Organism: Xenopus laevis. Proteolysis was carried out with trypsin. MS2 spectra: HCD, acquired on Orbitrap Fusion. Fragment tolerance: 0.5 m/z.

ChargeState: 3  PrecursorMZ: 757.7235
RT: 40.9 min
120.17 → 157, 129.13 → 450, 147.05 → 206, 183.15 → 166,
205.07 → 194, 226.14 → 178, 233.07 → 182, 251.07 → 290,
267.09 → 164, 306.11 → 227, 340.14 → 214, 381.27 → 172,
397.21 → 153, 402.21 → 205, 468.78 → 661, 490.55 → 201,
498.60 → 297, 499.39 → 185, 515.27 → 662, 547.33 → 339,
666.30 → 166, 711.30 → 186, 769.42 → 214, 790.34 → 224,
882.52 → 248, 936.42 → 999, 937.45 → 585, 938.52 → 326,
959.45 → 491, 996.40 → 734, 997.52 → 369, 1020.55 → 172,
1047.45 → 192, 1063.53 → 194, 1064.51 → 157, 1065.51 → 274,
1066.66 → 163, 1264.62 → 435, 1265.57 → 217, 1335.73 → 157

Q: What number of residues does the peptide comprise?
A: 20 residues.

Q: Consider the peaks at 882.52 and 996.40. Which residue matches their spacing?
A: Taking the difference yields 113.88, in agreement with asparagine (N), residue mass 114.04.

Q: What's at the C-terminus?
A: Lysine, written K.

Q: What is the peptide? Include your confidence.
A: MTANTHLLNPLEPQNAEHLK
Assignment confidence: 0.99
Not ruled out: -

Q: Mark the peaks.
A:
ion	m/z
y1-H2O	129.13
y1	147.05
a2	205.07
b2	233.07
y3	397.21
y8^2	468.78
b9^2	498.60
b10^2	547.33
y6	711.30
b7	769.42
b8	882.52
y8	936.42
y8+i	937.45
b9	996.40
b9+i	997.52
y9-H2O	1047.45
y9	1065.51
y9+i	1066.66
b12	1335.73

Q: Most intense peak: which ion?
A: The ion at m/z 936.42 is y8, corresponding to the last 8 residues (PQNAEHLK), charge 1+.

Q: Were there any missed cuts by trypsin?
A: None present.

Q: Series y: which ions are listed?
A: y1, y3, y6, y8 and y9.